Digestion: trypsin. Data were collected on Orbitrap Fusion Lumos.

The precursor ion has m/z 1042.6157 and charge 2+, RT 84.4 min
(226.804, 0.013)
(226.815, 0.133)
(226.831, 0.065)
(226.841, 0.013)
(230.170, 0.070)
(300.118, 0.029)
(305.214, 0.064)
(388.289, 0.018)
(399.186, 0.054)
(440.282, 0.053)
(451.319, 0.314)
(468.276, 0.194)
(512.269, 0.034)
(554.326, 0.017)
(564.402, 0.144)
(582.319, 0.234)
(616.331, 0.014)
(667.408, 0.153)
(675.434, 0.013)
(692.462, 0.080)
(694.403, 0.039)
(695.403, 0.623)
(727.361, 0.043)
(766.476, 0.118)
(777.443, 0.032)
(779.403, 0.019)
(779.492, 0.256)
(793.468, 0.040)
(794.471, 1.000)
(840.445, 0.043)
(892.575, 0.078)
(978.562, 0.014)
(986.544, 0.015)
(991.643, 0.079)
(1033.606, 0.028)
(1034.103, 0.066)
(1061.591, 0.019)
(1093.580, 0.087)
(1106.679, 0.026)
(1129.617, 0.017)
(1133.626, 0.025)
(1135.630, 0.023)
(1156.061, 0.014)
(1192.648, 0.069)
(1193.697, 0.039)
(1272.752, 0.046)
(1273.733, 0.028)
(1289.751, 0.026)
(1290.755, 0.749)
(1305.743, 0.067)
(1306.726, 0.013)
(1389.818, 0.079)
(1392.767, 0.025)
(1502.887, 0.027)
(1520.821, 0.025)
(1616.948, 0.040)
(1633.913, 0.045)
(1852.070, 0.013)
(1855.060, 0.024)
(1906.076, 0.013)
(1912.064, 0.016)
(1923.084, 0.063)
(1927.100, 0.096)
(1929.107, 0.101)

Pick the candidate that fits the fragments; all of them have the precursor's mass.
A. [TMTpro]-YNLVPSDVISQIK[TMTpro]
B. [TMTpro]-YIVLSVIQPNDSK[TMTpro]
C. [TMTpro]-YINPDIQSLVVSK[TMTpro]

Answer: A, [TMTpro]-YNLVPSDVISQIK[TMTpro]. b and y ions that find a matching peak: 22 for A, 4 for B and 6 for C.

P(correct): 99%
Matched peaks: 300.118 = int PSD | 305.214 = tag ion | 399.186 = int VPSD | 440.282 = a1+ | 451.319 = y1+ | 468.276 = b1+ | 512.269 = int PSDVI | 554.326 = a2+ | 564.402 = y2+ | 582.319 = b2+ | 667.408 = a3+ | 675.434 = y3-NH3+ | 692.462 = y3+ | 695.403 = b3+ | 766.476 = a4+ | 777.443 = b4-NH3+ | 779.492 = y4+ | 794.471 = b4+ | 892.575 = y5+ | 978.562 = b6+ | 991.643 = y6+ | 1033.606 = p-H2O++ | 1034.103 = p-NH3++ | 1093.580 = b7+ | 1106.679 = y7+ | 1192.648 = b8+ | 1193.697 = y8+ | 1272.752 = y9-H2O+ | 1273.733 = y9-NH3+ | 1290.755 = y9+ | 1305.743 = b9+ | 1389.818 = y10+ | 1392.767 = b10+ | 1520.821 = b11+ | 1616.948 = y12+ | 1633.913 = b12+